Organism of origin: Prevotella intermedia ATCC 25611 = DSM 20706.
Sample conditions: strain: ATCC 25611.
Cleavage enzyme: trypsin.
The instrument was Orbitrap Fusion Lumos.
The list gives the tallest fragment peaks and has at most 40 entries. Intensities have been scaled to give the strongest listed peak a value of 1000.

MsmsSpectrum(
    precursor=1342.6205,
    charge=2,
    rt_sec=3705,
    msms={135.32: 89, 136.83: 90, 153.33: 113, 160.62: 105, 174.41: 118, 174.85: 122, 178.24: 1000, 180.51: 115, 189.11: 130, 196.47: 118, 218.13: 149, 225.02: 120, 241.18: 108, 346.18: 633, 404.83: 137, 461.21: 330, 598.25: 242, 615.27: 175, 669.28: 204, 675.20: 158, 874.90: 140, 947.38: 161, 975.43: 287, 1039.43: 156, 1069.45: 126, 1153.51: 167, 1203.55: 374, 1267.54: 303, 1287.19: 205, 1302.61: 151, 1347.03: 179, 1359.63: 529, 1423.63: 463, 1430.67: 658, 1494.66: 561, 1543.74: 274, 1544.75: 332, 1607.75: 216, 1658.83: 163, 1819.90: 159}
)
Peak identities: {"346.18": "y4", "461.21": "y5 +D", "1039.43": "y10", "1267.54": "y12 +DI", "1423.63": "y14 +GV", "1494.66": "y15 +A", "1607.75": "y16 +L", "615.27": "b6", "975.43": "y10-CH4SO", "1203.55": "y12-CH4SO", "1302.61": "y13-CH4SO", "1359.63": "y14-CH4SO", "1430.67": "y15-CH4SO", "1819.90": "y18-CH4SO", "598.25": "b6-NH3", "669.28": "b7-NH3", "947.38": "b9-NH3"}
Rank 1: NDGTNLADYLLAGVDISC(+57.02)M(+15.99)AIDGGGR, 0.90
Modified residues: carbamidomethylation on C18 and oxidation on M19
Elemental formula: C110H178N32O42S2
Theoretical neutral mass: 2683.2218 Da
Precursor mass error: +1.7 ppm
Backbone bonds with an ion: 8 of 25
Order taken from the database: N1-L6, A7-L10, G13-V14, D15-I16, S17-I21, G23-R26